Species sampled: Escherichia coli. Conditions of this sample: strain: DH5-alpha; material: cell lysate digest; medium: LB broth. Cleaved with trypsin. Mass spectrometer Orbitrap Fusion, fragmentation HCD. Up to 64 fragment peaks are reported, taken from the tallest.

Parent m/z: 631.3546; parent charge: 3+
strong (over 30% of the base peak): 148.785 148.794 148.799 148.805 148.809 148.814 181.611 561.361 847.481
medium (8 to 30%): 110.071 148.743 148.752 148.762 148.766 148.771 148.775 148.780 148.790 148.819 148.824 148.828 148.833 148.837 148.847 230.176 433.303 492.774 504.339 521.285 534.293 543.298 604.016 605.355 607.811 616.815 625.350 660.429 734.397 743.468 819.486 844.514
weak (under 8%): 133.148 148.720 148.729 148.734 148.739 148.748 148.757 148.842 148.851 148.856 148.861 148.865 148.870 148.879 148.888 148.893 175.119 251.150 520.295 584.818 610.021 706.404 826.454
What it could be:
1. [TMT6plex]-FIDELHTM[Oxidation]VGAGK[TMT6plex] - 99%
Mods: a TMT 6/10/11-plex tag on the N-terminus, oxidation on M8 and a TMT 6/10/11-plex tag on K13
Molecular formula: C79[13C]8H140N18[15N]2O24S
Theoretical neutral mass: 1891.0279 Da
Precursor mass error: +7.4 ppm
Bond coverage: 9 of 12
Species: Escherichia coli
Observed mass: 1891.042 Da
Order not fixed by the main ion series: F1-D3, G12-K13
Peak annotations: [(433.30, "y2"), (504.34, "y3"), (561.36, "y4"), (660.43, "y5"), (605.36, "b3"), (734.40, "b4"), (847.48, "b5"), (492.77, "b6^2+"), (543.30, "b7^2+"), (616.82, "b8^2+"), (743.47, "y6-CH4SO"), (844.51, "y7-CH4SO"), (534.29, "b7-H2O^2+"), (607.81, "b8-H2O^2+"), (706.40, "a4"), (819.49, "a5"), (610.02, "parent-CH4SO^3+"), (625.35, "parent-H2O^3+"), (110.07, "immonium H")]